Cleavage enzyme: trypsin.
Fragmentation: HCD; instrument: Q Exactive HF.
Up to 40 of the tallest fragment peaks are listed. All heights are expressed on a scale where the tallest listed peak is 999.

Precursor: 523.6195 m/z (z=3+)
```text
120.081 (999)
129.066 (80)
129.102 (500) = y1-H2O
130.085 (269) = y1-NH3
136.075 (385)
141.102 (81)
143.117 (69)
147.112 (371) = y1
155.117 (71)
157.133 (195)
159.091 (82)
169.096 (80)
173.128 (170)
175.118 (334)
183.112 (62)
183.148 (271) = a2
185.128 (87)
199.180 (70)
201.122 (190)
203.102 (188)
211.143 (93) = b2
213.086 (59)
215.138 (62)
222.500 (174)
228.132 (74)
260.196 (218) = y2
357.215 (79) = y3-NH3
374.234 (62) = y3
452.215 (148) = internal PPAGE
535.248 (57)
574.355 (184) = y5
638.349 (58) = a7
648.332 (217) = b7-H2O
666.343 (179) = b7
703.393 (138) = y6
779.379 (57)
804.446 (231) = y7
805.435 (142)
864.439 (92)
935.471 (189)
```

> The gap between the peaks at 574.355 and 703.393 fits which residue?
The spacing of 129.038 matches glutamate (E), whose residue mass is 129.043.

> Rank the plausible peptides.
LPPAGETVTESLNLK - almost certain, 99%

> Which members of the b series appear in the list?
b2 and b7.

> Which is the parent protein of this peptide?
Coiled-coil domain-containing protein 86 (Ccdc86, Q9JJ89), residues 263 to 277.

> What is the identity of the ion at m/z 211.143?
m/z 211.143 is due to b2, that is, the first 2 residues (LP), charge 1+.

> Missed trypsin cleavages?
No, none.